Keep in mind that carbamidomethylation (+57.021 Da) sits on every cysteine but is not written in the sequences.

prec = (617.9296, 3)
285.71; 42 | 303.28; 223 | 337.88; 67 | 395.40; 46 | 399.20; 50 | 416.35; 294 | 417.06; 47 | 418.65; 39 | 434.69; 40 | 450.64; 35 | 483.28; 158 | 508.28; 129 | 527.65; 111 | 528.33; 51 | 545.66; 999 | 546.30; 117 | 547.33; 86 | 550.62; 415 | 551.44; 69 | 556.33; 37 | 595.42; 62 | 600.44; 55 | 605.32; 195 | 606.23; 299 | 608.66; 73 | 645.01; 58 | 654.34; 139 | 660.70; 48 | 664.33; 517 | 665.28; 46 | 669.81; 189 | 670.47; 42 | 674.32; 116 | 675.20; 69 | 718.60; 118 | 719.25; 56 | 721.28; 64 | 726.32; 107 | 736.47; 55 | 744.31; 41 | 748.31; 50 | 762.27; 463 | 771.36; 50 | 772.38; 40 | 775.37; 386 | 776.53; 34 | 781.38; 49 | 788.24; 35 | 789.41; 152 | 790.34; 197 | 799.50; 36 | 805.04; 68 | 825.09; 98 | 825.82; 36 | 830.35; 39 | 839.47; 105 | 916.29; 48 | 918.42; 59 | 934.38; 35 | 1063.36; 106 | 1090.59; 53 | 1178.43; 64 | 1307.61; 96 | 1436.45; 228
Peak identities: 303.28 y2 +QR; 416.35 y3 +L; 674.32 y5 +EE; 337.88 y5^2; 789.41 y6 +D; 395.40 y6^2; 918.42 y7 +E; 1090.59 y9 +GD; 545.66 y9^2; 595.42 y10^2 +V; 736.47 y14^2; 606.23 b7; 762.27 b9 +GV; 934.38 b11 +GD; 1063.36 b12 +E; 1178.43 b13 +D; 1307.61 b14 +E; 654.34 b14^2; 1436.45 b15 +E; 718.60 b15^2; 775.37 b16^2 +L; 399.20 y3-17; 528.33 y4-17; 799.50 y16-98^2; 508.28 b7-98; 664.33 b9-98; 744.31 b9-18; 721.28 b10-98; 916.29 b11-18; 418.65 b11-98^2; 483.28 b12-98^2; 605.32 b14-98^2; 669.81 b15-98^2; 726.32 b16-98^2; 790.34 b17-98^2; 830.35 b17-18^2; 839.47 b17^2 or y16-18^2; 665.28 b9-98 M+1
Top hit: GVGS[Phospho]GPAGVGDEDEELQR
How sure: near certain
Calculated mass: 1850.7684 Da
Precursor mass error: -0.8 ppm
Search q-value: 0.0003
Neutral mass: 1850.767 Da
Stretches of unproven order: G1-S4, G5-A7, G10-D11, Q17-R18

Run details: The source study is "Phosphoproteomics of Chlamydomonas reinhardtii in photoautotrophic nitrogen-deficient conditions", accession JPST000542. Enzyme: trypsin. Mass spectrometer used: LTQ Orbitrap. Fragments were measured at unit resolution, so match them within 0.5 m/z.